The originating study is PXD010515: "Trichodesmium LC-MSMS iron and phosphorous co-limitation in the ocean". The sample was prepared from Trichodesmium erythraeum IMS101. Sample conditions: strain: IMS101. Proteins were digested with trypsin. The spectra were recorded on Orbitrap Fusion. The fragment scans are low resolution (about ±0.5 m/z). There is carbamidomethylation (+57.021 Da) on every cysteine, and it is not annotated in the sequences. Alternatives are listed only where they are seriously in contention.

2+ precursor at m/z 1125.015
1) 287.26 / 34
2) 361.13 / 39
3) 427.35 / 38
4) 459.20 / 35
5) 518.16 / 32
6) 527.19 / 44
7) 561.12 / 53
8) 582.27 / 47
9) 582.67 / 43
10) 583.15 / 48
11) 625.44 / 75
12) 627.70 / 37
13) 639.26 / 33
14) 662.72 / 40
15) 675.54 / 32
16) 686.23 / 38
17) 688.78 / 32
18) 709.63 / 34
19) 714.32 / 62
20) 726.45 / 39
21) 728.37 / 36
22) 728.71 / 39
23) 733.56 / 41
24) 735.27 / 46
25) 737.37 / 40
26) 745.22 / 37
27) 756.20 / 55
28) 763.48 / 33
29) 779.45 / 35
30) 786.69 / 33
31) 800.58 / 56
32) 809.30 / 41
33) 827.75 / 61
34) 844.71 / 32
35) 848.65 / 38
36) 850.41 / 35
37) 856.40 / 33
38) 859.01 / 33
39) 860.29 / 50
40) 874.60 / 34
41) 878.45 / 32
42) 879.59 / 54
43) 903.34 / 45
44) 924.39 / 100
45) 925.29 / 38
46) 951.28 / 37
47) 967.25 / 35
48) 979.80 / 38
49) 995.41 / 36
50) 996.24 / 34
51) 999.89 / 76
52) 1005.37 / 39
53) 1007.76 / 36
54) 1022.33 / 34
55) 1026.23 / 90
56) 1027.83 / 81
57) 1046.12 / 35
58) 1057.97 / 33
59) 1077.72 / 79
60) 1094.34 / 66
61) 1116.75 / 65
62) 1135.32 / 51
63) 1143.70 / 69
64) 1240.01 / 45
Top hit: QALSQAEAGADIVAPSDMM(ox)DGR
Probability correct: 55%
Close rivals: QALSQAEAGADIVAPSDM(ox)MDGR (prob. 35%)
Same sequence; the site is what is uncertain.
Source protein: Delta-aminolevulinic acid dehydratase (Tery_4608, Q10VZ2); Species: Trichodesmium erythraeum; Measured neutral mass: 2248.015 Da
Annotation for the first candidate: 625.44: y5; 728.37: b7; 856.40: b9; 924.39: y8; 925.29: y8 M+1; 995.41: y9